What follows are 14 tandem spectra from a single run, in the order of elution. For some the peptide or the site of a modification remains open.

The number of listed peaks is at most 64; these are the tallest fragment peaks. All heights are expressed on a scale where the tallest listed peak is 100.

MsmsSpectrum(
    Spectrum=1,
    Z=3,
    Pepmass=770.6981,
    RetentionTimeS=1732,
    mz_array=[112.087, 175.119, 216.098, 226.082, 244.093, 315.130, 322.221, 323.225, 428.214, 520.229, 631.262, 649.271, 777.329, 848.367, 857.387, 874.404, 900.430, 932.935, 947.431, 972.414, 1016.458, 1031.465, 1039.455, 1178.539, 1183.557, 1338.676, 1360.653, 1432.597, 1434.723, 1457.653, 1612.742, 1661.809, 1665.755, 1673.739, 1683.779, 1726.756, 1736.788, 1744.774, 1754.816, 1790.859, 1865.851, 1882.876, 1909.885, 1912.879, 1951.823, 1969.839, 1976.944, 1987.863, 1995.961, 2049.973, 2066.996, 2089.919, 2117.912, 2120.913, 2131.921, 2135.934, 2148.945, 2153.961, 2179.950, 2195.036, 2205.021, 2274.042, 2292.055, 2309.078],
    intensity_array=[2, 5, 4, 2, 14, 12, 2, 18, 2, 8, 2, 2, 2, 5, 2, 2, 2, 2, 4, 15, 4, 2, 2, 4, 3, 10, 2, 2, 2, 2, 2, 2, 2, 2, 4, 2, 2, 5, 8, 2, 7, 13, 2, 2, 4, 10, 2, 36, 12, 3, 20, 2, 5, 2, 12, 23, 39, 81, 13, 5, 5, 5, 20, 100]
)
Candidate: (tmtpro)-NEAIQAAHDSVAQEGQC(cam)R + a sodium ion in place of a proton (+21.982 Da) (site open) (0.40)
Assignments: 175.119 = y1+, 520.229 = y4+, 649.271 = y5+, 777.329 = y6+, 848.367 = y7+, 947.431 = y8+, 1661.809 = b13+, 1790.859 = b14+, 631.262 = y5-H2O+, 1016.458 = y9-H2O+, 112.087 = imm. R-NH3

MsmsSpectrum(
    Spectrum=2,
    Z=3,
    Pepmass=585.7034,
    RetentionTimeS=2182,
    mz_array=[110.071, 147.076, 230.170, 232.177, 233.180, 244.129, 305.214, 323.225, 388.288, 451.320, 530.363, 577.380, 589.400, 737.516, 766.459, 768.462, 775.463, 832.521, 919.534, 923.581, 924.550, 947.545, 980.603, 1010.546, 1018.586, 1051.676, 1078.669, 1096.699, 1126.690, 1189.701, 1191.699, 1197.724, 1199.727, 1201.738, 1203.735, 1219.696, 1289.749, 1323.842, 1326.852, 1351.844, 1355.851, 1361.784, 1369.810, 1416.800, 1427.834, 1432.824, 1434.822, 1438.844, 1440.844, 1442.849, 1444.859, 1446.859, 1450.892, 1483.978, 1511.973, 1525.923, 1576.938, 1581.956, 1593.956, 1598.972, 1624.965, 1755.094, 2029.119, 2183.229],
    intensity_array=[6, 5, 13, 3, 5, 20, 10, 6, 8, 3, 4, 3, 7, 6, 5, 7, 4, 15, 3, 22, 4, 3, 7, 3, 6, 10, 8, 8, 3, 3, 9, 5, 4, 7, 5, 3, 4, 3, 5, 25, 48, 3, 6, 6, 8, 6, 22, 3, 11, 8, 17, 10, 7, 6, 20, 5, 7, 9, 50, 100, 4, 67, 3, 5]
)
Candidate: (tmtpro)-K(tmtpro)ADGVK(tmtpro)PQ (0.90)
Assignments: 147.076 = y1+, 244.129 = y2+, 832.521 = y5+, 947.545 = y6+, 1018.586 = y7+, 737.516 = b1+, 923.581 = b3+, 980.603 = b4+, 1511.973 = b6+, 1483.978 = a6+, 1755.094 = prec+, 305.214 = whole tag

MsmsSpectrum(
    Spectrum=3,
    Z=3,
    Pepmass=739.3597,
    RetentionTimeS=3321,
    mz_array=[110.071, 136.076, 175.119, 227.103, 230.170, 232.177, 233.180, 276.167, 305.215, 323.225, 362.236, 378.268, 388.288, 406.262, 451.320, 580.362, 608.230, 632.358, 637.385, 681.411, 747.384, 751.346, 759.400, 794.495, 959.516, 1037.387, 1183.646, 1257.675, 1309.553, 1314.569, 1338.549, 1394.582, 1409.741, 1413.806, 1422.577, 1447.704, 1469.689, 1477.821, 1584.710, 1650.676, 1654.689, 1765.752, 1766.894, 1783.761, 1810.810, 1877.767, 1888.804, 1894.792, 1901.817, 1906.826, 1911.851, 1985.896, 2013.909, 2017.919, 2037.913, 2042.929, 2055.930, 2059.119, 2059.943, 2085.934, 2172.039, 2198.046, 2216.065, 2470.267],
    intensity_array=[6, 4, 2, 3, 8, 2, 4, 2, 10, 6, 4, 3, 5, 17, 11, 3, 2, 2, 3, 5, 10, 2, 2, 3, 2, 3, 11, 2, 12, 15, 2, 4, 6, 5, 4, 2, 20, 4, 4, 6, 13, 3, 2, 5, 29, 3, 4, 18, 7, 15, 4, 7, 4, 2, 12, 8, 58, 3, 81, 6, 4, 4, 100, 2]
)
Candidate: (tmtpro)-TPEDGGYSC(cam)EITEK(tmtpro), carrying a sodium ion in place of a proton (+21.982 Da) at an undetermined site (0.90)
Assignments: 451.320 = y1+, 580.362 = y2+, 681.411 = y3+, 794.495 = y4+, 1469.689 = y10+, 1584.710 = y11+, 1810.810 = y13+, 406.262 = b1+, 632.358 = b3+, 747.384 = b4+, 1422.577 = b10+, 1765.752 = b13+, 378.268 = a1+, 1394.582 = a10+, 2216.065 = prec+, 136.076 = imm. Y, 305.215 = whole tag

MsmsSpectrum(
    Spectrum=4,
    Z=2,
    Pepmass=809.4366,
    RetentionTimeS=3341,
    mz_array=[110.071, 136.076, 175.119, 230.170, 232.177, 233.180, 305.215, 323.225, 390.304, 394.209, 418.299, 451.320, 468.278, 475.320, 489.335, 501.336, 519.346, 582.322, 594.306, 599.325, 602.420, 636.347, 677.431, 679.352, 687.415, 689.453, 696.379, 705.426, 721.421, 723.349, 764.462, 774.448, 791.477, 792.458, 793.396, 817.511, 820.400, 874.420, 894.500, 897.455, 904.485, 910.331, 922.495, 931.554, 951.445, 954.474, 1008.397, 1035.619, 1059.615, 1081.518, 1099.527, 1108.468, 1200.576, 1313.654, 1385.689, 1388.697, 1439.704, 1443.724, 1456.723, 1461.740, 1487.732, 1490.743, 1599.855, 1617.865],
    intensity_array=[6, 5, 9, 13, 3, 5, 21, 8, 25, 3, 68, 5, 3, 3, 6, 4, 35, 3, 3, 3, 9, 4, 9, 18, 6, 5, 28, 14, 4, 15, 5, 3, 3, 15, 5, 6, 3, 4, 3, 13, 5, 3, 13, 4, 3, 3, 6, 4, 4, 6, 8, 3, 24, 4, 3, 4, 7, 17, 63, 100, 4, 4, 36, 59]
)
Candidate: (tmtpro)-ITW(ox)SNPPAQGAR (0.50)
Assignments: 175.119 = y1+, 599.325 = y6+, 696.379 = y7+, 897.455 = y9+, 1099.527 = y10+, 1200.576 = y11+, 418.299 = b1+, 519.346 = b2+, 721.421 = b3+, 922.495 = b5+, 679.352 = y7-NH3+, 793.396 = y8-NH3+, 1081.518 = y10-H2O+, 501.336 = b2-H2O+, 904.485 = b5-H2O+, 390.304 = a1+, 894.500 = a5+, 1617.865 = prec+, 394.209 = PPAQ internal, 305.215 = whole tag

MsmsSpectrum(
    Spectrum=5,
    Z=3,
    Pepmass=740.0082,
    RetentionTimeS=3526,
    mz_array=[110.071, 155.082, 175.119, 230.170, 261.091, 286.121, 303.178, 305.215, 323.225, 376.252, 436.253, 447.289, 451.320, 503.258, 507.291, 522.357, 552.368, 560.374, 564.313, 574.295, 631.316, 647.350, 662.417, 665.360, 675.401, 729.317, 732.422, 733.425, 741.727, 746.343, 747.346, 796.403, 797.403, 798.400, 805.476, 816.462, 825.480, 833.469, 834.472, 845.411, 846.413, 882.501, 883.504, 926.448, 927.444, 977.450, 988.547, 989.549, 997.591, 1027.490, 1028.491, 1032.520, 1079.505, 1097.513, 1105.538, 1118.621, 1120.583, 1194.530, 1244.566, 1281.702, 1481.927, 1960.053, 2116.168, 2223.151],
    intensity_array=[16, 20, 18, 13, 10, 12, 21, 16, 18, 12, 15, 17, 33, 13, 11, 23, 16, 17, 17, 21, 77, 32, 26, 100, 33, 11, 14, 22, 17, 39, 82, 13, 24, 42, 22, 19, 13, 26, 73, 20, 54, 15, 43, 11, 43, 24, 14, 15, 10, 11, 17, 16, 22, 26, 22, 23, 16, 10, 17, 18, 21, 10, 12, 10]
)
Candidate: (tmtpro)-MAGTMETSEMVN(deam)GAAEQR (0.99)
Assignments: 175.119 = y1+, 303.178 = y2+, 503.258 = y4+, 574.295 = y5+, 631.316 = y6+, 746.343 = y7+, 845.411 = y8+, 436.253 = b1+, 507.291 = b2+, 564.313 = b3+, 665.360 = b4+, 796.403 = b5+, 729.317 = y7-NH3+, 647.350 = b4-H2O+, 305.215 = whole tag

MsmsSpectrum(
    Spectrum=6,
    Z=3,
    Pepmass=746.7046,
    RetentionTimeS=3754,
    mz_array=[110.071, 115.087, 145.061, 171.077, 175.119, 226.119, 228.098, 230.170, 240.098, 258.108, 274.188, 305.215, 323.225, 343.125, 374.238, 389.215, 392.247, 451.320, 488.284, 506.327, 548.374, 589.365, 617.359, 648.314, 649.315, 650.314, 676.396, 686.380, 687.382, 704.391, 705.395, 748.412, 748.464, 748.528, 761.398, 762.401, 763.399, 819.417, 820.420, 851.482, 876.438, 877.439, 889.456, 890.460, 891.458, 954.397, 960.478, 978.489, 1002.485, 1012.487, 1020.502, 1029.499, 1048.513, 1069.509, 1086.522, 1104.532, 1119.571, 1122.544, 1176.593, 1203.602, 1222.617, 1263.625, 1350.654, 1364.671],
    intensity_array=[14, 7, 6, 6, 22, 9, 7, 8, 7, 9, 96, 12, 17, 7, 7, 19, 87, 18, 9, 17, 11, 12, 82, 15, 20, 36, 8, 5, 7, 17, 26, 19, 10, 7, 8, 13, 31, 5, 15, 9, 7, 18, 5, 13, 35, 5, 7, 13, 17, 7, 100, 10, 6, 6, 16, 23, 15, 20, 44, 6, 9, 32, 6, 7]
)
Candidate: (tmtpro)-SPQSN(deam)GTSGVEQIC(cam)VDVR (0.99)
Assignments: 175.119 = y1+, 274.188 = y2+, 389.215 = y3+, 488.284 = y4+, 648.314 = y5+, 761.398 = y6+, 889.456 = y7+, 392.247 = b1+, 617.359 = b3+, 704.391 = b4+, 819.417 = b5+, 876.438 = b6+, 686.380 = b4-H2O+, 589.365 = a3+, 676.396 = a4+, 305.215 = whole tag

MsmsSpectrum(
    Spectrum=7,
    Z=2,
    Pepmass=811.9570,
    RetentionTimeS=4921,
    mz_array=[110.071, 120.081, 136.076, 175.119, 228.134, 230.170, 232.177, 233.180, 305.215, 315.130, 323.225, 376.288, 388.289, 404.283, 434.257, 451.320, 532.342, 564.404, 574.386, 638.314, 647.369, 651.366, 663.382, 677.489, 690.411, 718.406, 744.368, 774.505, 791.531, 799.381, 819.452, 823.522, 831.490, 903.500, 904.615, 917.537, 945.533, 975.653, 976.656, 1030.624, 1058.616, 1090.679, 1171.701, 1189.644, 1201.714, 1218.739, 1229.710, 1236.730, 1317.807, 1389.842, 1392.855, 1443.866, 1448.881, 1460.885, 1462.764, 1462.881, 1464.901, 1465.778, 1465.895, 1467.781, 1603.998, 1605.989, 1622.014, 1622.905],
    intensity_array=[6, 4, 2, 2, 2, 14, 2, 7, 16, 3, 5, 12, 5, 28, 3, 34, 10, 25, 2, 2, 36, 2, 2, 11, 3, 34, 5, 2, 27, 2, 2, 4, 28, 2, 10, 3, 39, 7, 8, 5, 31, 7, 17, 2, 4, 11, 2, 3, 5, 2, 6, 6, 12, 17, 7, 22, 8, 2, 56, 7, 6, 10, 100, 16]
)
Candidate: no reliable match

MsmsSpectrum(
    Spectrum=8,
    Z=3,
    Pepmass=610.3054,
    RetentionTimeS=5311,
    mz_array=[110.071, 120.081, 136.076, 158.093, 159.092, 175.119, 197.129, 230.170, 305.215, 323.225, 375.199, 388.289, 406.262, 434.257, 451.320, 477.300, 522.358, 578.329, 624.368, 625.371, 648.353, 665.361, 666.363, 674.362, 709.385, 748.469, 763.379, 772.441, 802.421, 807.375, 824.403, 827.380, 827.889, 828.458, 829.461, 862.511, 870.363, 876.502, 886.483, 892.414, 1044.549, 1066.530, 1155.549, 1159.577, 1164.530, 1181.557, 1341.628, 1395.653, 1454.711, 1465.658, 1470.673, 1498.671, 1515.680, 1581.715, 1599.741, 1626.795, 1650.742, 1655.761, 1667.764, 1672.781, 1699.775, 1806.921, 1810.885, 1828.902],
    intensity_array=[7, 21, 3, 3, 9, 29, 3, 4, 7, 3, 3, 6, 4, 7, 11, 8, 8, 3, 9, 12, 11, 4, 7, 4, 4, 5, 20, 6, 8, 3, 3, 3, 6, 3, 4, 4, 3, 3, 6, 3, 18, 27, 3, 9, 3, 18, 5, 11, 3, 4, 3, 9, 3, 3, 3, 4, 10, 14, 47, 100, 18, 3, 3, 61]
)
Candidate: (tmtpro)-EVDDLEQWIAER + a sodium ion in place of a proton (+21.982 Da) (site open) (0.90)
Assignments: 175.119 = y1+, 375.199 = y3+, 674.362 = y5+, 802.421 = y6+, 1066.530 = y8+, 1181.557 = y9+, 1395.653 = y11+, 434.257 = b1+, 648.353 = b3+, 763.379 = b4+, 1155.549 = b7+, 1341.628 = b8+, 1454.711 = b9+, 158.093 = y1-NH3+, 1164.530 = y9-NH3+, 406.262 = a1+, 1828.902 = prec+, 159.092 = imm. W, 305.215 = whole tag

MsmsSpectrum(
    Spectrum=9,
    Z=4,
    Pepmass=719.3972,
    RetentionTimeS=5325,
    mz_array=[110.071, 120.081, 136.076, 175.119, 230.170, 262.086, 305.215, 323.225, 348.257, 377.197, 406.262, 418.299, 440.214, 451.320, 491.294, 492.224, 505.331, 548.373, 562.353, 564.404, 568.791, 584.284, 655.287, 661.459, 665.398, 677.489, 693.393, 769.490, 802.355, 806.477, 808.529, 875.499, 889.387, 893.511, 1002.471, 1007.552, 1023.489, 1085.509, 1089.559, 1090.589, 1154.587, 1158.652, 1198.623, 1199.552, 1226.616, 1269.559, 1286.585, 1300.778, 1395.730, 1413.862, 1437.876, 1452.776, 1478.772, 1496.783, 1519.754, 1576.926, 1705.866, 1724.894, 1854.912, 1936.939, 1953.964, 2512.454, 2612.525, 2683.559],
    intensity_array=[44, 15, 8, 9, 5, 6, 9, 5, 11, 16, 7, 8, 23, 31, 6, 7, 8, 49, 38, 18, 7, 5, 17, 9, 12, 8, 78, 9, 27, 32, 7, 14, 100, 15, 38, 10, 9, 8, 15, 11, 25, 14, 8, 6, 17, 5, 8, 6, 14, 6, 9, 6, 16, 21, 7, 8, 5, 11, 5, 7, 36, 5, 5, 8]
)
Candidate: (tmtpro)-IITHPN(-nh3)FNGNTLDNDIMLIK(tmtpro) (0.25); else (tmtpro)-IITHPNFN(-nh3)GNTLDNDIMLIK(tmtpro) (0.25); else (tmtpro)-IITHPNFNGN(-nh3)TLDNDIMLIK(tmtpro) (0.25)
Assignments, taking the likeliest candidate: 451.320 = y1+, 564.404 = y2+, 677.489 = y3+, 808.529 = y4+, 418.299 = b1+, 769.490 = b4+, 1395.730 = b10+, 1496.783 = b11+, 1724.894 = b13+, 1953.964 = b15+, 1478.772 = b11-H2O+, 1936.939 = b15-NH3+, 110.071 = imm. H, 120.081 = imm. F, 305.215 = whole tag

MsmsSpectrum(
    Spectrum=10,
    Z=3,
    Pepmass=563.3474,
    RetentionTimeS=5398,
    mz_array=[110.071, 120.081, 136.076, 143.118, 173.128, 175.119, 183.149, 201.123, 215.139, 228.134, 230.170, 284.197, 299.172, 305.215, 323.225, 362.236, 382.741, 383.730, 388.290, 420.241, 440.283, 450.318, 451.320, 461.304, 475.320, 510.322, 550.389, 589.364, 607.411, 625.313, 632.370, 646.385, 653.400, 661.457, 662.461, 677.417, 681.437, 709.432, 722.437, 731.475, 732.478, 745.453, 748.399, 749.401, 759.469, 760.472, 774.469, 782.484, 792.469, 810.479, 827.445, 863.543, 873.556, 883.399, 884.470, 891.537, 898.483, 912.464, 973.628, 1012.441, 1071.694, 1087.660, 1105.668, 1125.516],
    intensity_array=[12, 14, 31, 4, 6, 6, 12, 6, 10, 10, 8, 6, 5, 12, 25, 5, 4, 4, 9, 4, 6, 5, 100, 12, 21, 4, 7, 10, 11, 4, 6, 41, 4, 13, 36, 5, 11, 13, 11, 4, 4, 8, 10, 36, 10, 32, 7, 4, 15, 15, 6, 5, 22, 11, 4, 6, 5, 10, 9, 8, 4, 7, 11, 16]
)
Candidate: LGLVGVNLSLDGVK(tmtpro) (0.99)
Assignments: 451.320 = y1+, 550.389 = y2+, 607.411 = y3+, 722.437 = y4+, 759.469 = y12++, 284.197 = b3+, 440.283 = b5+, 653.400 = b7+, 143.118 = a2+, 305.215 = whole tag

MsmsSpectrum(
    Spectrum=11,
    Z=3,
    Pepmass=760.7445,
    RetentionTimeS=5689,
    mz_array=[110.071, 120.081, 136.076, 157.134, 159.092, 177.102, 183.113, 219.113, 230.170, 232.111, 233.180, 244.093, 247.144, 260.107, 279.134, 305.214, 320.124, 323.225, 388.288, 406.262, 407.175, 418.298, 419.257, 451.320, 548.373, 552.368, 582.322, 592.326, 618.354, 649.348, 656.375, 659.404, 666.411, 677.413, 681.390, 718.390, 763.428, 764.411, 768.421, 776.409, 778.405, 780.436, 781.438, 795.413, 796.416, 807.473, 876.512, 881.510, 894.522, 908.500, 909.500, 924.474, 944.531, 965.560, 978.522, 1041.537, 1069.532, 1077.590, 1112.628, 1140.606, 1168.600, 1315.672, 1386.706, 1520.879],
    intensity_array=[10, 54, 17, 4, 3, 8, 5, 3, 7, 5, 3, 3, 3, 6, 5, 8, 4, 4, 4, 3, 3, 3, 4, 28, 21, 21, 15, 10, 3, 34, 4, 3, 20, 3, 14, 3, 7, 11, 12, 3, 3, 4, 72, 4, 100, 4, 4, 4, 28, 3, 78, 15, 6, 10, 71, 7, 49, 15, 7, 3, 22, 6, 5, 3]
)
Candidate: (tmtpro)-TGEGFLC(cam)VFAIN(deam)NTK(tmtpro) (0.98)
Assignments: 451.320 = y1+, 552.368 = y2+, 666.411 = y3+, 781.438 = y4+, 894.522 = y5+, 965.560 = y6+, 1112.628 = y7+, 406.262 = b1+, 592.326 = b3+, 649.348 = b4+, 796.416 = b5+, 909.500 = b6+, 1069.532 = b7+, 1168.600 = b8+, 1315.672 = b9+, 1386.706 = b10+, 763.428 = y4-H2O+, 764.411 = y4-NH3+, 876.512 = y5-H2O+, 778.405 = b5-H2O+, 768.421 = a5+, 881.510 = a6+, 1041.537 = a7+, 1140.606 = a8+, 219.113 = FA internal, 232.111 = C(cam)V-CO internal, 244.093 = GEG internal, 247.144 = VF internal, 260.107 = C(cam)V internal, 407.175 = C(cam)VF internal, 120.081 = imm. F, 305.214 = whole tag

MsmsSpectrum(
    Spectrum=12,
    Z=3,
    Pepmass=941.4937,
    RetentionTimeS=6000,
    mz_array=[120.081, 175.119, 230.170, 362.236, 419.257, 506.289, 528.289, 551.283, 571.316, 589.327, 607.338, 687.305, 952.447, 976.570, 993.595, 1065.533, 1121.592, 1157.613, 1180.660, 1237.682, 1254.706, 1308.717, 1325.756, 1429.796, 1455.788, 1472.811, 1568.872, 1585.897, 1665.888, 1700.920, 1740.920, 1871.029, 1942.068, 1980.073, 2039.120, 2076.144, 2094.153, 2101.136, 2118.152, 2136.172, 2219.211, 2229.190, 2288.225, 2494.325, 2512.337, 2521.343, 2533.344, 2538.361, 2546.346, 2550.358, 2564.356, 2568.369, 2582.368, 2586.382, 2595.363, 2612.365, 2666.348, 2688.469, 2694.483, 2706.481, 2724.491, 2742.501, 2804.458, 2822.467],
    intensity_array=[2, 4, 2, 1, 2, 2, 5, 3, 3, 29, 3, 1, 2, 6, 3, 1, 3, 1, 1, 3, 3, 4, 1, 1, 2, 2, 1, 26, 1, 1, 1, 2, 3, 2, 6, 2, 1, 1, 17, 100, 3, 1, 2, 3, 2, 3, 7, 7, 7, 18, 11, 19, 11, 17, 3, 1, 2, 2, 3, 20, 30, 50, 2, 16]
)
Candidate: (tmtpro)-GGST(ph)PPALGDLFAGGFPVLRPAGQR (0.99)
Assignments: 175.119 = y1+, 528.289 = y5+, 993.595 = y9+, 1254.706 = y12+, 1325.756 = y13+, 1472.811 = y14+, 1585.897 = y15+, 1700.920 = y16+, 1871.029 = y18+, 1942.068 = y19+, 2039.120 = y20+, 2136.172 = y21+, 362.236 = b1+, 419.257 = b2+, 506.289 = b3+, 687.305 = b4+, 952.447 = b7+, 1065.533 = b8+, 976.570 = y9-NH3+, 1180.660 = y11-NH3+, 1237.682 = y12-NH3+, 1308.717 = y13-NH3+, 1455.788 = y14-NH3+, 1568.872 = y15-NH3+, 1740.920 = y17-NH3+, 2118.152 = y21-H2O+, 2219.211 = y22-H3PO4+, 589.327 = b4-H3PO4+, 2822.467 = prec+, 551.283 = PPALGD internal, 120.081 = imm. F

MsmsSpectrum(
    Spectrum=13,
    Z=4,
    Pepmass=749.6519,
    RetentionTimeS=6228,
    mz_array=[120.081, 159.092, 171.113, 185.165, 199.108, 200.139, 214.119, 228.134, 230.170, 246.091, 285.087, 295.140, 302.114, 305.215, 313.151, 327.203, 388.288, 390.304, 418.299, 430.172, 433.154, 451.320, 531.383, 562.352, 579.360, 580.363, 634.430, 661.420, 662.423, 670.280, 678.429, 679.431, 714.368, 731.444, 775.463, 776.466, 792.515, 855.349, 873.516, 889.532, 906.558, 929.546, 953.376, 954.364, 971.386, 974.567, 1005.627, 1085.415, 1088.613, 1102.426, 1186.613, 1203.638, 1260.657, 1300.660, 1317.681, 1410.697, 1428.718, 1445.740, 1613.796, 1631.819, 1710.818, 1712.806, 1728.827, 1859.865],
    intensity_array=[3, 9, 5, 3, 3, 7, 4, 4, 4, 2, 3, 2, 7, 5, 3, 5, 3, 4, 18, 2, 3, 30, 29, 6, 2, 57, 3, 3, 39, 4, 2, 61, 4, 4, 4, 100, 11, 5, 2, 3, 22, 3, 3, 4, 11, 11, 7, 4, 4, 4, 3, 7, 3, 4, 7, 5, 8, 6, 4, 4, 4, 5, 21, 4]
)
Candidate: (tmtpro)-LLMNPTNDGGQWDMLVNIVEK(tmtpro) (0.99)
Assignments: 451.320 = y1+, 580.363 = y2+, 679.431 = y3+, 792.515 = y4+, 906.558 = y5+, 1005.627 = y6+, 418.299 = b1+, 531.383 = b2+, 662.423 = b3+, 776.466 = b4+, 873.516 = b5+, 974.567 = b6+, 1088.613 = b7+, 1203.638 = b8+, 1260.657 = b9+, 1317.681 = b10+, 1445.740 = b11+, 1631.819 = b12+, 562.352 = y2-H2O+, 661.420 = y3-H2O+, 889.532 = y5-NH3+, 1186.613 = b8-NH3+, 1300.660 = b10-NH3+, 1428.718 = b11-NH3+, 1613.796 = b12-H2O+, 1728.827 = b13-H2O+, 1859.865 = b14-H2O+, 390.304 = a1+, 634.430 = a3+, 171.113 = PT-CO internal, 199.108 = PT internal, 200.139 = NI-CO internal, 214.119 = VN internal, 228.134 = NI internal, 246.091 = MN internal, 295.140 = NPT-H2O internal, 302.114 = WD internal, 313.151 = NPT internal, 327.203 = LVN internal, 430.172 = QWD internal, 433.154 = WDM internal, 159.092 = imm. W, 305.215 = whole tag

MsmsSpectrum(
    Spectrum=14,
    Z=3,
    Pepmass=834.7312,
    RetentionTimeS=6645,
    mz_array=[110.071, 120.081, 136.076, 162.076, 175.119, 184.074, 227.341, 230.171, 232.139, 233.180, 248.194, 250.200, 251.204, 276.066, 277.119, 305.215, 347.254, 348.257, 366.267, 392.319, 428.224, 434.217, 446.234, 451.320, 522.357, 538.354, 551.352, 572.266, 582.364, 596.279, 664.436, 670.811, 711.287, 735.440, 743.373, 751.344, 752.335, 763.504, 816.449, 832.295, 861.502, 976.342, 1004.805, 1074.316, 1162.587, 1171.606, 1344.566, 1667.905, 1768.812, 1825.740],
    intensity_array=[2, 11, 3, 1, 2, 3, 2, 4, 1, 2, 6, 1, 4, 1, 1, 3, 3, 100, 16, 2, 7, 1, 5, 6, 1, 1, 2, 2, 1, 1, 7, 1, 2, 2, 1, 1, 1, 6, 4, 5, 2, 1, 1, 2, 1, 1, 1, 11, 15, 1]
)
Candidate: (tmtpro)-FVLVFN(deam)C(cam)DETFDFQAMGR isolated at M+1 (0.45); else (tmtpro)-FVLVFNC(cam)DETFDFQ(deam)AMGR isolated at M+1 (0.15)
Assignments, taking the likeliest candidate: 175.119 = y1+, 232.139 = y2+, 434.217 = y4+, 551.352 = b2+, 664.436 = b3+, 763.504 = b4+, 120.081 = imm. F, 305.215 = whole tag

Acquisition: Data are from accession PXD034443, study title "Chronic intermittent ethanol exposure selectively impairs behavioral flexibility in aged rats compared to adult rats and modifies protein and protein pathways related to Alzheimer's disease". The sample derives from Rattus norvegicus. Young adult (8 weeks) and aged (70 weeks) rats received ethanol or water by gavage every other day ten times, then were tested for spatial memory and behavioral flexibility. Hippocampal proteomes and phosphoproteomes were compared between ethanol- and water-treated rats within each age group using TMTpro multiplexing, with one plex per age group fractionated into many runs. Conditions of this sample: material: hippocampus; time: young adult (8 weeks old at start); tmt mix: ethanol gavage and water gavage rats; fraction: 11. The enzyme used for digestion was trypsin. Spectra were acquired on Q Exactive HF.